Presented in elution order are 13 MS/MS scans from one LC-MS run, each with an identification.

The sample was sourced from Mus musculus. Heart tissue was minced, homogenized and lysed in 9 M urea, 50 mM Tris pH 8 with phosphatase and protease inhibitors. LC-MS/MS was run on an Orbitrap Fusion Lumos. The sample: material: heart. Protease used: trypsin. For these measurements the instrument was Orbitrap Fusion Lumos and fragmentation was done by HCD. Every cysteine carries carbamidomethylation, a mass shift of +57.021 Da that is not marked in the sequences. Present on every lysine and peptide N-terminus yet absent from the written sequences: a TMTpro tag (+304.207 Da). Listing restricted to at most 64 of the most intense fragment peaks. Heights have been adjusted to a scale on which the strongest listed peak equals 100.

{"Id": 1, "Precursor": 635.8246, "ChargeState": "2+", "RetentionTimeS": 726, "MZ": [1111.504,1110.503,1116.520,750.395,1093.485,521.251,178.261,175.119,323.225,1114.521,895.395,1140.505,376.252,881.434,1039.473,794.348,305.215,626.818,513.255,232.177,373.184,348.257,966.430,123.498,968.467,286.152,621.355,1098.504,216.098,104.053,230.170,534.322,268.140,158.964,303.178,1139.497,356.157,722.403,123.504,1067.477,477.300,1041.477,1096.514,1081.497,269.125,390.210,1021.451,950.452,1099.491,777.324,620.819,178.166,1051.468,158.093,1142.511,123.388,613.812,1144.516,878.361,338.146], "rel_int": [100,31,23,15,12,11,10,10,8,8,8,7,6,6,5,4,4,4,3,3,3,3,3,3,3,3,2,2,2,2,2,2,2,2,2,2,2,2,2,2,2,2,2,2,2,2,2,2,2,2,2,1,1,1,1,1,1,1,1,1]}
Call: ATGSEMSQR, 99%
Calculated mass: 1269.6308 Da; Precursor error: +3.0 ppm; Protein match: Desmoplakin (Dsp, E9Q557); Order not fixed by the main ion series: none
Peak labels: [(750.395, "b5"), (521.251, "y4"), (175.119, "y1"), (895.395, "y8"), (376.252, "b1"), (881.434, "b6"), (794.348, "y7"), (305.215, "whole tag"), (626.818, "precursor-18^2"), (373.184, "y3-17"), (348.257, "a1"), (968.467, "b7"), (286.152, "y2-17"), (621.355, "b4"), (104.053, "immonium M"), (534.322, "b3"), (303.178, "y2"), (722.403, "a5"), (477.300, "b2"), (390.210, "y3"), (950.452, "b7-18"), (777.324, "y7-17"), (158.093, "y1-17"), (878.361, "y8-17")]

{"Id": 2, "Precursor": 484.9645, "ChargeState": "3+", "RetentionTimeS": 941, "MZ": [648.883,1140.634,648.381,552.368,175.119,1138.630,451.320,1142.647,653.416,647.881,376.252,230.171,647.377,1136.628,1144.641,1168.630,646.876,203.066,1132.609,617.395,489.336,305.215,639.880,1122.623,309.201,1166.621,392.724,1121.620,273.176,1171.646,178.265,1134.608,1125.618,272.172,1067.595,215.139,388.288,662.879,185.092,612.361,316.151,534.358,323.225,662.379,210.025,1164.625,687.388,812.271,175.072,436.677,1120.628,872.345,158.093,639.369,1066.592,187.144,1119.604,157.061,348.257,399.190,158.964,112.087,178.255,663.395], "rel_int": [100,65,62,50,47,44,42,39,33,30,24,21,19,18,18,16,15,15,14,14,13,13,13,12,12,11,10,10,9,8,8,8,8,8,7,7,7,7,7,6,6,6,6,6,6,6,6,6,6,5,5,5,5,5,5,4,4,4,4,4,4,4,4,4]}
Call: AIQNKDR, 90%
Calculated mass: 1451.8706 Da; Precursor error: +0.8 ppm; Protein match: SERPINE1 mRNA-binding protein 1 (Serbp1, Q9CY58); Order not fixed by the main ion series: N4-D6
Peak labels: [(175.119, "y1"), (376.252, "b1"), (617.395, "b3"), (489.336, "b2"), (305.215, "whole tag"), (158.093, "y1-17"), (348.257, "a1"), (112.087, "immonium R-17")]

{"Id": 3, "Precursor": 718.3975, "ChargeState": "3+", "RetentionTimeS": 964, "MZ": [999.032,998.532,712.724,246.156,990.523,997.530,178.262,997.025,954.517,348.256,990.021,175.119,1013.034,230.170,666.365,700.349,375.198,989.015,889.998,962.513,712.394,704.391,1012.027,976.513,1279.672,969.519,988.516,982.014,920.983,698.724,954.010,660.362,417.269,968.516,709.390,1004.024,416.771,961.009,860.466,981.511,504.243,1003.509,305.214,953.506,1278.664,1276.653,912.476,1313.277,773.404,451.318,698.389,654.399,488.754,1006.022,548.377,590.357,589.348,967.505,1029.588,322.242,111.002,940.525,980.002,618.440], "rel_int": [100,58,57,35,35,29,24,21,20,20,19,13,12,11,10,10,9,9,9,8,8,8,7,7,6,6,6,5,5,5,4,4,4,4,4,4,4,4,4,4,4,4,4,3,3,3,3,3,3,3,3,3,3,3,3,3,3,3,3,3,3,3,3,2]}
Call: EREQELQKEEAR, 99%
Calculated mass: 2152.1733 Da; Precursor error: -1.2 ppm; Protein match: Spectrin alpha chain, erythrocytic 1 (Spta1, P08032); Order not fixed by the main ion series: E3-E5, L6-K8
Peak labels: [(712.724, "precursor-17^3"), (246.156, "y2"), (954.517, "b10^2"), (175.119, "y1"), (375.198, "y3"), (889.998, "b9^2"), (712.394, "precursor-18^3"), (976.513, "b5"), (709.390, "y9-17^2"), (860.466, "y11^2"), (504.243, "y4"), (305.214, "whole tag"), (773.404, "y10-18^2"), (488.754, "b5^2"), (590.357, "b2"), (589.348, "y7^2")]

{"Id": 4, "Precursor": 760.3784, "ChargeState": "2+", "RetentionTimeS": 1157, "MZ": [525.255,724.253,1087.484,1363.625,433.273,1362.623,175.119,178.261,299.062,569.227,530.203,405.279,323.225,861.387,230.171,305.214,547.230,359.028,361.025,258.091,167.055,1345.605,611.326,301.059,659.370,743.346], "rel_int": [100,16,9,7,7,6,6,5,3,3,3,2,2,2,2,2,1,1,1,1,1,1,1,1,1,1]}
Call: QPEVTNPCDR, 90%
Calculated mass: 1518.7421 Da; Precursor error: +0.1 ppm; Protein match: Prolow-density lipoprotein receptor-related protein 1 (Lrp1, Q91ZX7); Order not fixed by the main ion series: P2-E3, V4-N6, P7-D9
Peak labels: [(1087.484, "y9"), (433.273, "b1"), (175.119, "y1"), (530.203, "y4-17"), (405.279, "a1"), (861.387, "y7"), (305.214, "whole tag"), (547.230, "y4"), (659.370, "b3")]

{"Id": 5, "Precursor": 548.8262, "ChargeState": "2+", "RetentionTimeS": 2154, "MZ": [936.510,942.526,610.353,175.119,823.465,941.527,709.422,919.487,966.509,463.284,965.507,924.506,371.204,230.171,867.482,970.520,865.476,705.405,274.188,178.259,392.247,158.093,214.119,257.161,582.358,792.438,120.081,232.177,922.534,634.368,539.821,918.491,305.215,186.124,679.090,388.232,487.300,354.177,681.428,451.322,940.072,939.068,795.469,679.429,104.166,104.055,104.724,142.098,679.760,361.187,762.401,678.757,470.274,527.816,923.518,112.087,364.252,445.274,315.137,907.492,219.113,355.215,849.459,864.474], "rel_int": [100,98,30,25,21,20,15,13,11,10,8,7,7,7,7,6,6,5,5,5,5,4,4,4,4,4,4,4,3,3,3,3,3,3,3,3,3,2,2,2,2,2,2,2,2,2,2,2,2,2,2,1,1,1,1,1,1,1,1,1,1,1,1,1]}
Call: SAFVNVR, 99%
Calculated mass: 1095.6361 Da; Precursor error: +1.6 ppm; Protein match: Titin (Ttn, A2ASS6); Order not fixed by the main ion series: none
Peak labels: [(610.353, "b3"), (175.119, "y1"), (823.465, "b5"), (709.422, "b4"), (463.284, "b2"), (371.204, "y3-17"), (705.405, "y6"), (274.188, "y2"), (392.247, "b1"), (158.093, "y1-17"), (257.161, "y2-17"), (582.358, "a3"), (120.081, "immonium F"), (922.534, "b6"), (634.368, "y5"), (539.821, "precursor-18^2"), (305.215, "whole tag"), (388.232, "y3"), (487.300, "y4"), (681.428, "a4"), (795.469, "a5"), (361.187, "int FVN"), (470.274, "y4-17"), (112.087, "immonium R-17"), (364.252, "a1"), (445.274, "b2-18")]

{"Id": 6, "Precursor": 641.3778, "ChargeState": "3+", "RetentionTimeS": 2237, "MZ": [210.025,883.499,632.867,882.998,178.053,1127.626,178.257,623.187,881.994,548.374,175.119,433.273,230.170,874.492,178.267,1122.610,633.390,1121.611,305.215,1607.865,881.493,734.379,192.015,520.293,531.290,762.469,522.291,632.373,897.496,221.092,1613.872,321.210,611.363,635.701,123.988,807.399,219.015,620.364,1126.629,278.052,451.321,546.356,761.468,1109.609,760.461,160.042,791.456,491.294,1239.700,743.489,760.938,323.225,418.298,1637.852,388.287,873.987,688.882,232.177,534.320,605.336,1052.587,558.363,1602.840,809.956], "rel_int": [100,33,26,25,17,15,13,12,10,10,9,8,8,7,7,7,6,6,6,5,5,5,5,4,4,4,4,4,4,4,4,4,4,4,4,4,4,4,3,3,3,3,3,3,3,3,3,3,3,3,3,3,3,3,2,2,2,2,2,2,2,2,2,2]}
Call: QIHKFEELNR, 90%
Calculated mass: 1921.1031 Da; Precursor error: +4.4 ppm; Protein match: Eukaryotic translation initiation factor 3 subunit L (Eif3l, Q8QZY1); Order not fixed by the main ion series: F5-E6, L8-N9
Peak labels: [(175.119, "y1"), (433.273, "b1"), (874.492, "b9^2"), (305.215, "whole tag"), (531.290, "y4"), (635.701, "precursor-17^3"), (807.399, "y6"), (546.356, "b2"), (1239.700, "y7"), (760.938, "b7^2"), (688.882, "y8^2"), (558.363, "b4^2")]

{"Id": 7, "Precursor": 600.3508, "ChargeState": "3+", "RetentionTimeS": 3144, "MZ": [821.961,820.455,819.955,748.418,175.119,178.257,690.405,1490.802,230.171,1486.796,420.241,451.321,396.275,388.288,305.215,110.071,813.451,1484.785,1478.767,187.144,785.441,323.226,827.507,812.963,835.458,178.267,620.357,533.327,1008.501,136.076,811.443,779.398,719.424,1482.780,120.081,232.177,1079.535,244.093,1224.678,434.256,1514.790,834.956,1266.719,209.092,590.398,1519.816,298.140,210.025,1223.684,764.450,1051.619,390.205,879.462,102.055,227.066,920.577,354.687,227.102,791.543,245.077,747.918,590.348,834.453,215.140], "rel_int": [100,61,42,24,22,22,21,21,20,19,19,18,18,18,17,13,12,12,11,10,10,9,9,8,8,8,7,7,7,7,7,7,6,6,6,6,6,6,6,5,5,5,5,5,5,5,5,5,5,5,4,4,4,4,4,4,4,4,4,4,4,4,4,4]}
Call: DLSQMEALKR, 99%
Calculated mass: 1798.0268 Da; Precursor error: +2.1 ppm; Protein match: Dysferlin (Dysf, Q9ESD7); Order not fixed by the main ion series: L8-K9
Peak labels: [(748.418, "b4"), (175.119, "y1"), (690.405, "y9^2"), (420.241, "b1"), (396.275, "y4^2"), (305.215, "whole tag"), (812.963, "b9^2"), (620.357, "b3"), (533.327, "b2"), (1008.501, "b6"), (1079.535, "b7"), (1266.719, "y8"), (590.398, "y2-17"), (1051.619, "y6"), (879.462, "b5"), (102.055, "immonium E"), (920.577, "y5"), (791.543, "y4"), (590.348, "y7^2")]

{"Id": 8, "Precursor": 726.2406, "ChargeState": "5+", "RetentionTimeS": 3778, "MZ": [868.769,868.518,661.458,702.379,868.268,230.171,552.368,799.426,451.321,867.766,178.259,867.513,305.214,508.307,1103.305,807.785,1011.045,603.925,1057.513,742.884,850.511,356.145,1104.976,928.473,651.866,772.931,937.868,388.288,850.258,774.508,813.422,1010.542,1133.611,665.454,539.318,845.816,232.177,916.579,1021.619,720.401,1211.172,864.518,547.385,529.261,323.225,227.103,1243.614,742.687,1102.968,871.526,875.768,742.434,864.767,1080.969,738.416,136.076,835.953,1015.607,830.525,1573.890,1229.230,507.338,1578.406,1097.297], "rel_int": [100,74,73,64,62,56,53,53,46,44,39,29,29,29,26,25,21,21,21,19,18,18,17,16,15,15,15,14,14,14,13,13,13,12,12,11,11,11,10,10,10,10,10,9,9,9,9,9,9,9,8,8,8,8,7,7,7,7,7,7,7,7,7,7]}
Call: YKDGTELELKESDIKPLK, 90%
Calculated mass: 3626.1613 Da; Precursor error: +1.5 ppm; Protein match: Delta(14)-sterol reductase LBR (Lbr, Q3U9G9); Order not fixed by the main ion series: Y1-D3, G4-E6, L7-E8, L9-D13, P16-L17
Peak labels: [(661.458, "y3"), (451.321, "y1"), (305.214, "whole tag"), (508.307, "b3^2"), (807.785, "b13^3"), (603.925, "y5^2"), (651.866, "b6^2"), (772.931, "b8^2"), (1211.172, "b13^2"), (547.385, "y4^2"), (871.526, "y15^3"), (136.076, "immonium Y"), (1015.607, "b3")]

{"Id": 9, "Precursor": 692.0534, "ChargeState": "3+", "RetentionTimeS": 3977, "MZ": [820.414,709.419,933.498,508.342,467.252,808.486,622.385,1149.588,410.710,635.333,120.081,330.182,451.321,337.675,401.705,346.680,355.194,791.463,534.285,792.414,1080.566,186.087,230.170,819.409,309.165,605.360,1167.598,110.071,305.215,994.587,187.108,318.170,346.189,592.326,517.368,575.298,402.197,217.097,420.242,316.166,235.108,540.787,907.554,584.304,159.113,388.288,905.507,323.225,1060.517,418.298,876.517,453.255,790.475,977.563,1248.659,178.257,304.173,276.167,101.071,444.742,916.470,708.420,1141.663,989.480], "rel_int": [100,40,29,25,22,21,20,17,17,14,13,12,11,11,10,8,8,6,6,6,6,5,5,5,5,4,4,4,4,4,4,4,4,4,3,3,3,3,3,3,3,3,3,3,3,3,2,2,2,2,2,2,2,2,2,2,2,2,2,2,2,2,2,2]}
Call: DNTGQIFSVVSNGK, 99%
Calculated mass: 2073.1352 Da; Precursor error: +1.5 ppm; Protein match: Thrombospondin-1 (Thbs1, P35441); Order not fixed by the main ion series: G4-Q5
Peak labels: [(820.414, "b5"), (709.419, "y4"), (933.498, "b6"), (508.342, "y2"), (808.486, "y5"), (622.385, "y3"), (1149.588, "b8-18"), (635.333, "b3"), (120.081, "immonium F"), (451.321, "y1"), (791.463, "y5-17"), (534.285, "b2"), (792.414, "a5"), (1080.566, "b7"), (186.087, "int GQ"), (605.360, "y3-17"), (1167.598, "b8"), (305.215, "whole tag"), (994.587, "y7"), (187.108, "int SV"), (217.097, "int FS-18"), (420.242, "b1"), (235.108, "int FS"), (907.554, "y6"), (159.113, "int SV-28"), (905.507, "a6"), (790.475, "y5-18"), (977.563, "y7-17"), (1248.659, "b9-18"), (101.071, "immonium Q"), (916.470, "b6-17"), (1141.663, "y8")]

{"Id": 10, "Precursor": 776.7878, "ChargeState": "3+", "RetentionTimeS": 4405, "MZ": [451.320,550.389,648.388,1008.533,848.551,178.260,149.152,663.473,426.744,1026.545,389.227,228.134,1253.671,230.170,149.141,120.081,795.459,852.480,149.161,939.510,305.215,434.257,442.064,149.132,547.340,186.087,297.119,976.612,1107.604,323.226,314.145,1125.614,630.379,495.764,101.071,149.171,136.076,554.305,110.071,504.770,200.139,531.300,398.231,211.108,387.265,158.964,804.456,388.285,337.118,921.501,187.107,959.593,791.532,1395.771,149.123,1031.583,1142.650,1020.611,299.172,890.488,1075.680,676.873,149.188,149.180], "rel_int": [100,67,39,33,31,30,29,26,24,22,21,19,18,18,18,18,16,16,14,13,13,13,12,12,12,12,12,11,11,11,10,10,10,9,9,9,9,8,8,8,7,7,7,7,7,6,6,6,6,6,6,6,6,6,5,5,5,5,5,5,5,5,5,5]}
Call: ELTFGSSVQVQGQLVK, 99%
Calculated mass: 2327.3346 Da; Precursor error: +3.0 ppm; Protein match: Asparaginyl-tRNA synthetase (Nars2, Q8BGV0); Order not fixed by the main ion series: none
Peak labels: [(451.320, "y1"), (550.389, "y2"), (648.388, "b3"), (1008.533, "b7-18"), (848.551, "y5"), (663.473, "y3"), (1026.545, "b7"), (228.134, "int VQ"), (1253.671, "b9"), (120.081, "immonium F"), (795.459, "b4"), (852.480, "b5"), (939.510, "b6"), (305.215, "whole tag"), (434.257, "b1"), (547.340, "b2"), (186.087, "int QG"), (976.612, "y6"), (1107.604, "b8-18"), (314.145, "int QGQ"), (1125.614, "b8"), (630.379, "b3-18"), (101.071, "immonium Q"), (200.139, "int VQ-28"), (921.501, "b6-18"), (187.107, "int SV"), (959.593, "y6-17"), (791.532, "y4"), (299.172, "int GQL"), (1075.680, "y7")]

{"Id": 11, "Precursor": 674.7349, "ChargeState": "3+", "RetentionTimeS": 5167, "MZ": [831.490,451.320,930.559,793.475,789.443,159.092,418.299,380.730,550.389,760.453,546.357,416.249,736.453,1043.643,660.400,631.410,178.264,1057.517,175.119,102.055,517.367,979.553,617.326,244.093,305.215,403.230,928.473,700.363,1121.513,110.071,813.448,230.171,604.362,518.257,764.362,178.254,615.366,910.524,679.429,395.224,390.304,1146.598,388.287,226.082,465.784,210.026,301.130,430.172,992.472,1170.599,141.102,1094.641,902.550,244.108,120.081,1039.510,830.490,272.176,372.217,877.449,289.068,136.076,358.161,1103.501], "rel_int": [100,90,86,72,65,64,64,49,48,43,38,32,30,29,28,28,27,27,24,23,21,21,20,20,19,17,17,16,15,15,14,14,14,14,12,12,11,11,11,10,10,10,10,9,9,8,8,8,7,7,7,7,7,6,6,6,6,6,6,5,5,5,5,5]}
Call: IVNEAVIWGGEVK, 99%
Calculated mass: 2021.1807 Da; Precursor error: +1.1 ppm; Protein match: Peroxisomal succinyl-coenzyme A thioesterase (Acot4, Q8BWN8); Order not fixed by the main ion series: none
Peak labels: [(831.490, "b5"), (451.320, "y1"), (930.559, "b6"), (793.475, "y5"), (159.092, "immonium W"), (418.299, "b1"), (550.389, "y2"), (760.453, "b4"), (736.453, "y4"), (1043.643, "b7"), (631.410, "b3"), (102.055, "immonium E"), (517.367, "b2"), (979.553, "y6"), (244.093, "int NE"), (305.215, "whole tag"), (679.429, "y3"), (390.304, "a1"), (226.082, "int NE-18"), (301.130, "int WGG"), (430.172, "int WGGE"), (244.108, "int WG")]
Probably mixed in: LQNEIEDLM[Oxidation]VDVER, 3+, precursor 675.02. Ions: y1 175.119, y3 403.230, y4 518.257, b2 546.357, y5 617.326, b3 660.400, y6 764.362, b4 789.443, y7 877.449, y8 992.472, y9 1121.513, b7 1146.598

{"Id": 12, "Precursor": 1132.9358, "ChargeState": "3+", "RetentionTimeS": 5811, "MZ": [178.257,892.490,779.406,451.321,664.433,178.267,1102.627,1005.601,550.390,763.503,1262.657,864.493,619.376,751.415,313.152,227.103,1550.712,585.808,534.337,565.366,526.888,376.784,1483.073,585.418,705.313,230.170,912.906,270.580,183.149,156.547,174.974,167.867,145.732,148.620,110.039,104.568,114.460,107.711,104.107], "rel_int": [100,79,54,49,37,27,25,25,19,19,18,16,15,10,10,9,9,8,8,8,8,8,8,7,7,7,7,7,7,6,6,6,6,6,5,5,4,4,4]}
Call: SNLCLPICPTNPETTEFLGNAVNVK, 90%
Calculated mass: 3395.7714 Da; Precursor error: +4.2 ppm; Protein match: Lymphocyte antigen 6 family member G2 (Ly6g2, A0A087WQT1); Order not fixed by the main ion series: S1-L3, P6-I7, P9-L18, G19-A21
Peak labels: [(892.490, "b5"), (779.406, "b4"), (451.321, "y1"), (664.433, "y3"), (1102.627, "b7"), (1005.601, "y7"), (550.390, "y2"), (763.503, "y4"), (1262.657, "b8"), (864.493, "a5"), (619.376, "b3"), (751.415, "a4"), (313.152, "int PTN"), (227.103, "int PE"), (705.313, "int PETTEF")]

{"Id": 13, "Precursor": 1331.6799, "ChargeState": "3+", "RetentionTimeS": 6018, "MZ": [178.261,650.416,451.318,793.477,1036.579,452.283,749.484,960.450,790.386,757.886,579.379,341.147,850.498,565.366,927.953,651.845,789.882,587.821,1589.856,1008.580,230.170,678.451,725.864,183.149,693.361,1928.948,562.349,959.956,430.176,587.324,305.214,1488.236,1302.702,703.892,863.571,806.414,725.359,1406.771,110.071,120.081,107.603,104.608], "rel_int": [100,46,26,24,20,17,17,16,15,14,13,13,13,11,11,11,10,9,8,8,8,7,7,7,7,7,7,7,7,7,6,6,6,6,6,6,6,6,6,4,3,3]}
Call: FILDGWHEM[Oxidation]EPENPLFQPSPSMNNLVAQK, 99%
Calculated mass: 3992.0098 Da; Precursor error: +2.0 ppm; Protein match: Hydroxyacyl-coenzyme A dehydrogenase, mitochondrial (Hadh, Q61425); Order not fixed by the main ion series: P11-N13, P14-Q17, P18-L25
Peak labels: [(650.416, "y3"), (451.318, "y1"), (793.477, "b4"), (1036.579, "b6"), (452.283, "b1"), (749.484, "y4"), (790.386, "b10^2+i"), (579.379, "y2"), (341.147, "int PEN"), (850.498, "b5"), (565.366, "b2"), (651.845, "b8^2"), (789.882, "b10^2"), (587.821, "b7^2+i"), (1589.856, "y12"), (1008.580, "a6"), (678.451, "b3"), (725.864, "b9^2+i"), (562.349, "y2-17"), (959.956, "b13^2"), (430.176, "int PSMN"), (587.324, "b7^2"), (305.214, "whole tag"), (725.359, "b9^2"), (110.071, "immonium H"), (120.081, "immonium F")]